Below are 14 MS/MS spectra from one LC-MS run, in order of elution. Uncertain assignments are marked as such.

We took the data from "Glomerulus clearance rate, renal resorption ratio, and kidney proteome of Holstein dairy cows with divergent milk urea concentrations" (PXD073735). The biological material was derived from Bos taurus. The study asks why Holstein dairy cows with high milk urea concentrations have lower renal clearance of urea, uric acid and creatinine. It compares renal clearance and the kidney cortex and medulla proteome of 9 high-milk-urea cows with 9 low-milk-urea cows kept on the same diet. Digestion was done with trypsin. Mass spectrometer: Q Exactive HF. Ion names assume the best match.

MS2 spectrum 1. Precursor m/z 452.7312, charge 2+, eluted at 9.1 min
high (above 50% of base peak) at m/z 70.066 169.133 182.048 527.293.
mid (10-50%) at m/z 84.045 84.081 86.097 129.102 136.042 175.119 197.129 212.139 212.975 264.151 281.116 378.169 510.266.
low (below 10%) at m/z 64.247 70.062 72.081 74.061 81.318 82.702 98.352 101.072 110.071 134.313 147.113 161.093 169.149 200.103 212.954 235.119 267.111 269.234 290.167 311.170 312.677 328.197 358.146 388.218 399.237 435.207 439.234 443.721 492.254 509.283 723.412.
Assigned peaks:
y1+ +M[Dioxidation] 182.048
y2+ +V 281.116
y3+ +P 378.169
b3+ +KAQ 328.197
b4+ +A 399.237
b5+ +Q 527.293
b5++ 264.151
b6++ +P 312.677
b7+ +V 723.412
b3-NH3+ 311.170
b5-H2O+ 509.283
b5-NH3+ 510.266
parent-H2O++ 443.721
int PV-CO 169.133
int PV 197.129
int AQ 200.103
Imm-P 70.066
Imm-V 72.081
Imm-Q-NH3 84.045
Imm-K-NH3 84.081
Imm-Q 101.072
Proposed peptide: KAQAQPVM[Dioxidation]
Confidence: probable, 90%
Source protein: ATP synthase peripheral stalk subunit b, mitochondrial (ATP5PB, P13619)

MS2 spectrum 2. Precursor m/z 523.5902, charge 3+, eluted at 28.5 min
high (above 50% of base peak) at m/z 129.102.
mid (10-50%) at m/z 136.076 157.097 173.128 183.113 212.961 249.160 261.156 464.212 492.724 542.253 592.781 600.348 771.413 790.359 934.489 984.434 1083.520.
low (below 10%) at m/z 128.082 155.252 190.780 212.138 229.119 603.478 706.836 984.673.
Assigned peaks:
y3+ +GGK 261.156
y7+ 790.359
y8++ +H 464.212
y9+ +G 984.434
y9++ 492.724
y10+ +V 1083.520
y10++ 542.253
y11++ +T 592.781
y13++ +EV 706.836
b2+ +GV 157.097
a2+ 129.102
int VE 229.119
Proposed peptide: GVEVTVGHE[Methyl]QEEGGK
Confidence: unlikely, 30%
Not ruled out: GVEVTVGHEQE[Methyl]EGGK - unlikely, 30%; GVEVTVGHEQEE[Methyl]GGK - unlikely, 30%
The fragments leave the site open.

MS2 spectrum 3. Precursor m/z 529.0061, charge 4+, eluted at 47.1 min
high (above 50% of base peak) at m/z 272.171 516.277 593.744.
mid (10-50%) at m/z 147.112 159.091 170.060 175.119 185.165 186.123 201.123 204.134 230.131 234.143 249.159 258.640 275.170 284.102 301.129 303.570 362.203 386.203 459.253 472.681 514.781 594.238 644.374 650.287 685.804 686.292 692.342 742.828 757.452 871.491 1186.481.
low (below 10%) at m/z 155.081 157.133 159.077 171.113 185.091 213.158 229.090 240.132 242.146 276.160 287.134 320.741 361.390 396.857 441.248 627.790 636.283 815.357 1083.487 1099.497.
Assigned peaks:
y1+ +K 147.112
y2+ +G 204.134
y3+ +A 275.170
y4+ +S 362.203
y5+ +P 459.253
y5++ 230.131
y6+ +G 516.277
y6++ 258.640
b7++ 472.681
b9+ +IE 1186.481
b9++ 593.744
b10++ +I 650.287
b11++ +A 685.804
b13++ +GG 742.828
y2-H2O+ 186.123
y5-H2O+ 441.248
a2+ 249.159
int GP 155.081
int SA 159.077
int GL 171.113
int PS 185.091
Proposed peptide: YIM[Oxidation]DH[Oxidation]HDIEIAGGLGPSAGK
Confidence: unlikely, 35%
Not ruled out: YIM[Oxidation]DHH[Oxidation]DIEIAGGLGPSAGK - unlikely, 35%
The fragments leave the site open.

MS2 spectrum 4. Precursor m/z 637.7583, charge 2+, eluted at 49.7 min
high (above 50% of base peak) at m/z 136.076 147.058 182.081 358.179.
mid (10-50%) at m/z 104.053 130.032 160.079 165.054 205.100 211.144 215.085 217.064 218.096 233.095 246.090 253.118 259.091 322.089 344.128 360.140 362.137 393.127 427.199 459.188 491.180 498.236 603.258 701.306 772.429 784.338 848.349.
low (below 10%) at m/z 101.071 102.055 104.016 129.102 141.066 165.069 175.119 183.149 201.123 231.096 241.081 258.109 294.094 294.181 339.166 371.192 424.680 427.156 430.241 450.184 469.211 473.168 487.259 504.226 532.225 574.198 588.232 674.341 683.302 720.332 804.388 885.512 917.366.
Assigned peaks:
y1+ +Y 182.081
y2+ +A 253.118
y4+ +M[Oxidation]C[Propionamide] 574.198
y6+ +PL 784.338
b2+ +MT 233.095
b3+ +E 362.137
b4+ +E 491.180
b5+ +P 588.232
b7+ +LM[Oxidation] 848.349
y6-CH4SO+ 720.332
b2-H2O+ 215.085
b3-H2O+ 344.128
b4-H2O+ 473.168
b6-H2O+ 683.302
a2+ 205.100
int PL-CO 183.149
int PL 211.144
int C[Propionamide]A-CO 218.096
int TE 231.096
int EE-H2O 241.081
int C[Propionamide]A 246.090
int EE 259.091
int M[Oxidation]C[Propionamide]-CO 294.094
int M[Oxidation]C[Propionamide] 322.089
int PLM[Oxidation] 358.179
int TEE 360.140
int M[Oxidation]C[Propionamide]A 393.127
int PLM[Oxidation]C[Propionamide] 532.225
int PLM[Oxidation]C[Propionamide]A 603.258
Imm-E 102.055
Imm-M 104.053
Imm-Y 136.076
Proposed peptide: MTEEPLM[Oxidation]C[Propionamide]AY
Confidence: confident, 99%
Source protein: Medium-chain specific acyl-CoA dehydrogenase, mitochondrial (ACADM, Q3SZB4)

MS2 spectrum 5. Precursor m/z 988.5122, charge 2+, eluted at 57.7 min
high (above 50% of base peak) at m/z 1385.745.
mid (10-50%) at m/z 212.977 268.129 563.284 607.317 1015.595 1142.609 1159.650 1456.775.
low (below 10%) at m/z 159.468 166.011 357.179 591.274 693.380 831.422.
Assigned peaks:
y5+ 607.317
y9+ 1015.595
y11+ +GS 1159.650
y13+ +PE 1385.745
y13++ 693.380
y14+ +A 1456.775
b4+ 357.179
b6+ +YA 591.274
y11-NH3+ 1142.609
b3-H2O+ 268.129
a6+ 563.284
Proposed peptide: PSTAYAPEGSPVLVPAYTR
Confidence: probable, 90%
Source protein: Oxaloacetate tautomerase FAHD1, mitochondrial (FAHD1, Q2HJ98)

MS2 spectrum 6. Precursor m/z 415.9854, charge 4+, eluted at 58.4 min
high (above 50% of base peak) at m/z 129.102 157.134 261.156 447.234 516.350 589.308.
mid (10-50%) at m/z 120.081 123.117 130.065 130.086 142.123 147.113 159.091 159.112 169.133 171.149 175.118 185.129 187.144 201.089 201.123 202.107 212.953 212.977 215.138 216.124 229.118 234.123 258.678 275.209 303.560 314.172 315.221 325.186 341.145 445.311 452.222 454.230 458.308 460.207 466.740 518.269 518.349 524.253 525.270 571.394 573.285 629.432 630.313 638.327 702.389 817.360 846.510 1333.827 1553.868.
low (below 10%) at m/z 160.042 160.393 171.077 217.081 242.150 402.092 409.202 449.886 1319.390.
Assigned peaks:
y1+ +K 147.113
y2+ +K 275.209
y4+ +GI 445.311
y5+ +A 516.350
y5++ 258.678
y6+ +L 629.432
y6++ 315.221
b2+ +LT 215.138
b5+ +DKD 573.285
y1-H2O+ 129.102
y1-NH3+ 130.086
a2+ 187.144
Proposed peptide: LTDKDIEDTLAGIKK via the M+1 peak
Confidence: confident, 99%
Source protein: EFHA1 protein (MICU2, A4FV38)

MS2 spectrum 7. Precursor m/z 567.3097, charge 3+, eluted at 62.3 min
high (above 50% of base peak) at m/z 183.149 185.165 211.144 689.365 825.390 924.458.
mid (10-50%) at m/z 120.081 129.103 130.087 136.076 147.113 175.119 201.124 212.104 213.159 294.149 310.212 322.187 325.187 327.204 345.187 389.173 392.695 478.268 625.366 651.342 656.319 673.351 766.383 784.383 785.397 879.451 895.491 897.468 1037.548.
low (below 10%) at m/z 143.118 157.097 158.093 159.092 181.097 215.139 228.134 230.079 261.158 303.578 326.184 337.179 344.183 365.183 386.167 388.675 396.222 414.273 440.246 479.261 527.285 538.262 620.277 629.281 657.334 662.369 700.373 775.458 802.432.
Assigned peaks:
y1+ +K 147.113
y2+ +M[Oxidation] 294.149
y3+ +A 365.183
y4+ +L 478.268
y6+ +PN 689.365
y6++ 345.187
b5+ 527.285
b6+ +E 656.319
b7+ +Q 784.383
b8+ +L 897.468
y1-H2O+ 129.103
y1-NH3+ 130.087
y4-CH4SO+ 414.273
y6-CH4SO+ 625.366
b7-H2O+ 766.383
b8-H2O+ 879.451
a2+ 157.097
int IPN 325.187
int QEQ 386.167
int PNLA 396.222
Proposed peptide: SPLTQEQLIPNLAM[Oxidation]K via the M+1 peak
Confidence: confident, 98%

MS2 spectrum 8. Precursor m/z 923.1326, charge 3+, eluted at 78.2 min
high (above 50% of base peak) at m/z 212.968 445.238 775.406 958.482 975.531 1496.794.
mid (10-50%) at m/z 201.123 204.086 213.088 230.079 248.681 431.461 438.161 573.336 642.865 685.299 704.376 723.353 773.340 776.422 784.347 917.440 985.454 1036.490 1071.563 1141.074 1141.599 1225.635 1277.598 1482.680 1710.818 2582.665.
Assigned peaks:
y4+ 445.238
y5+ +K 573.336
y6+ +M 704.376
y7+ +A 775.406
y9+ +SI 975.531
y12++ +PVI 642.865
y14+ +PD 1496.794
y23++ 1225.635
b2+ +DN 230.079
b14+ 1482.680
int LS 201.123
int PD 213.088
Proposed peptide: DNSGLSMESIHVPDPVISIAMKPSNK via the M+1 peak
Confidence: probable, 90%
Source protein: Elongation factor G, mitochondrial (GFM1, A0AAA9TGR1)

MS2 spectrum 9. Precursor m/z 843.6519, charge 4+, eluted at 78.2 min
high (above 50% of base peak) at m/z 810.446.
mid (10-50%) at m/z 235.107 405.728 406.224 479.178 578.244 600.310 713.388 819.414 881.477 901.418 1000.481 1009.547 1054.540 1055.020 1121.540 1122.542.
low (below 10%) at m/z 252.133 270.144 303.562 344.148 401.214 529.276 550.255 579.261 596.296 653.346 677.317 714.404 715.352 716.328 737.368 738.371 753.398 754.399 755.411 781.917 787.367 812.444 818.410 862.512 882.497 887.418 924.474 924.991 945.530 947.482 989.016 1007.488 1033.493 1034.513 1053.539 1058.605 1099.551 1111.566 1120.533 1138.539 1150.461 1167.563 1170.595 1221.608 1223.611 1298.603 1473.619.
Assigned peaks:
y3+ +PER 401.214
y4+ +Q 529.276
y5+ +A 600.310
y6+ +L 713.388
y7+ +P 810.446
y7++ 405.728
y8+ +A 881.477
y15++ 781.917
y17++ +ER 924.474
y18++ +E 989.016
y19++ +M 1054.540
b2+ +AY 235.107
b4+ +ED 479.178
b5+ +V 578.244
b6+ +V 677.317
b11+ 1150.461
y23-H2O++ 1223.611
a5+ 550.255
int PAT-H2O 252.133
int PAT 270.144
Proposed peptide: AYEDVVDDGGELMEERPPFPATAAPLAQPER via the M+1 peak
Confidence: confident, 99%
Source protein: ARVCF delta catenin family member (ARVCF, A0A3Q1LPQ8)

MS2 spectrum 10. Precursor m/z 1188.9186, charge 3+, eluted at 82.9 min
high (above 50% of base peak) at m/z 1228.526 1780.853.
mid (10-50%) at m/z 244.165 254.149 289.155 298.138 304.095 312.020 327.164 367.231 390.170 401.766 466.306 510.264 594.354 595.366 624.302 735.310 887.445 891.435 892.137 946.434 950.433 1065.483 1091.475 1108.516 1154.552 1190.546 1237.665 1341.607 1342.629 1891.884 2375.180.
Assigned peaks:
y4+ 510.264
y5+ +N 624.302
y7+ +YY 950.433
y9+ +YD 1228.526
y10+ +L 1341.607
y15+ 1780.853
b2+ +EC[Propionamide] 304.095
b7+ 735.310
b10+ +VQE 1091.475
b11+ +V 1190.546
y16-NH3+ 1891.884
y16-NH3++ 946.434
int PVG 254.149
int PASA 327.164
int PVGL 367.231
int PVGLVQ 594.354
Proposed peptide: EC[Propionamide]VGFGAVQEVPVGLVQPASAILYDYYNPEHK via the M+1 peak
Confidence: possible, 45%
Not ruled out: EC[Propionamide]VGFGAVQEVPVGLVQ[Deamidated]PASAILYDYYNPEHK - possible, 40%
The extra dalton could be deamidation or an isotope peak.

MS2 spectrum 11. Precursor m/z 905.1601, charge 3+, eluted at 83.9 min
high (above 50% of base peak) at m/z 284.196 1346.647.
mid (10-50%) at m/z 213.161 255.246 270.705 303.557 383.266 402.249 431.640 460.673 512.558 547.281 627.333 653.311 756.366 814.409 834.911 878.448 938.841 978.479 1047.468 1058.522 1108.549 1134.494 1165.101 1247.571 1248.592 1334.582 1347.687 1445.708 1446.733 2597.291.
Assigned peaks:
y5+ 627.333
y6+ +E 756.366
y9+ +GSM[Oxidation] 1047.468
y10+ +S 1134.494
y11+ +L 1247.571
y12+ +V 1346.647
y13+ +V 1445.708
y21++ 1108.549
y22++ +L 1165.101
b3+ +GLI 284.196
b4+ +V 383.266
Proposed peptide: GLIVLTGSESPIVVVLSGSM[Oxidation]EPAFHR via the M+2 peak
Confidence: probable, 90%
Source protein: Signal peptidase complex catalytic subunit SEC11 (SEC11C, A0AAA9T6A1)

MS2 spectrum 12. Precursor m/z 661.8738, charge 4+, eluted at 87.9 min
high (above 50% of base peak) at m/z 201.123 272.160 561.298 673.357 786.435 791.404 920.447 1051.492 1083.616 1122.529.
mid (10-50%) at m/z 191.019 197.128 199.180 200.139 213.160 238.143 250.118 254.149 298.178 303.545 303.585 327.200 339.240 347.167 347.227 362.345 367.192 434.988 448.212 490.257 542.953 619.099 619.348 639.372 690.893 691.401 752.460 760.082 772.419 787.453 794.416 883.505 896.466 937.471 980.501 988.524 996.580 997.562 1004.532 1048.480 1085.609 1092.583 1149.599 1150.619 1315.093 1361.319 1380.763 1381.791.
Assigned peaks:
y5+ 639.372
y6+ +L 752.460
y7+ +M 883.505
y8+ +I 996.580
y9+ +S 1083.616
y12+ +PSI 1380.763
y12++ 690.893
b11+ 1092.583
b12+ +G 1149.599
y12++ 13C 691.401
Proposed peptide: IGPVLSISHGMGIPSISIMLHELIK via the M+2 peak
Confidence: probable, 90%
Source protein: Uridine phosphorylase (UPP2, A0AAF6DLQ4)

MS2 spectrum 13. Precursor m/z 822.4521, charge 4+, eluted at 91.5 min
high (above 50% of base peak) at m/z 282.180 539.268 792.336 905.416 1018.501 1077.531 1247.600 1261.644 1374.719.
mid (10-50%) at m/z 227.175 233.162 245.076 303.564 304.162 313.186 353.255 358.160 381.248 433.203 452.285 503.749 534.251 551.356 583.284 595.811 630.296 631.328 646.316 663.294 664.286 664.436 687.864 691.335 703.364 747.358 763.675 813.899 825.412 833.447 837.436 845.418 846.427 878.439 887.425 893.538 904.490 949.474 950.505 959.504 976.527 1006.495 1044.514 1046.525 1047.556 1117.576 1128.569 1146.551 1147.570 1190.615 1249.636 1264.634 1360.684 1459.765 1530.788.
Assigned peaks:
y2+ +ER 304.162
y3+ +E 433.203
y4+ +T 534.251
y5+ +E 663.294
y6+ +E 792.336
y7+ +I 905.416
y8+ +L 1018.501
y9+ +Q 1146.551
y10+ +T 1247.600
y11+ +L 1360.684
y12+ +V 1459.765
y13+ +A 1530.788
y28+++ 976.527
b2+ +DE 245.076
b3+ +L 358.160
b8+ 878.439
b9+ +A 949.474
b10+ +G 1006.495
b10++ 503.749
b11+ +A 1077.531
b11++ 539.268
b12+ +L 1190.615
b12++ 595.811
b13+ +A 1261.644
b13++ 631.328
b14+ +L 1374.719
b14++ 687.864
y9-H2O+ 1128.569
b19-H2O++ 904.490
int LL 227.175
int ALP 282.180
int LAQ 313.186
int PALV 381.248
int PALVA 452.285
int PALVAV 551.356
Proposed peptide: DELLAQHAAGALALPALVAVLTQLIEETEER via the M+2 peak
Confidence: confident, 99%
Source protein: Epiplakin 1 (EPPK1, A0A3Q1LMV9)

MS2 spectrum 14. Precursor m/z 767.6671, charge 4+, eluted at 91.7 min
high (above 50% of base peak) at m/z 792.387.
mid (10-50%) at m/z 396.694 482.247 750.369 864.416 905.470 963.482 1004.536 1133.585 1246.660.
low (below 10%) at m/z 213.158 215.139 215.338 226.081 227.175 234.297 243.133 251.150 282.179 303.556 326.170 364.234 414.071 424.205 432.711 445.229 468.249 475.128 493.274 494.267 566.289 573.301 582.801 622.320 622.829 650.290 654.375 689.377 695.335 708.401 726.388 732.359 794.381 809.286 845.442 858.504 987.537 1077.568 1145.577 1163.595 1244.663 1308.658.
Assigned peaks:
y4+ 566.289
y5+ +E 695.335
y6+ +P 792.387
y6++ 396.694
y7+ +L 905.470
y8+ +V 1004.536
y9+ +E 1133.585
y10+ +L 1246.660
b2+ +HL 251.150
b3+ +I 364.234
b4+ +E 493.274
b5+ +E 622.320
b6+ +Q 750.369
b7+ +N 864.416
b7++ 432.711
b8+ +V 963.482
b8++ 482.247
b10+ +IS 1163.595
y8-NH3++ 494.267
b6-H2O+ 732.359
b7-NH3++ 424.205
b10-H2O+ 1145.577
b10-H2O++ 573.301
b11-H2O+ 1244.663
b11-H2O++ 622.829
b15-NH3++ 845.442
int VI 213.158
int IT 215.139
int LI 227.175
int IE 243.133
int ITET 445.229
Proposed peptide: HLIEEQNVISVITETLLEVLPEYLDR via the M+2 peak
Confidence: confident, 99%
Source protein: E3 ubiquitin-protein ligase (UBR1, E1BIW0)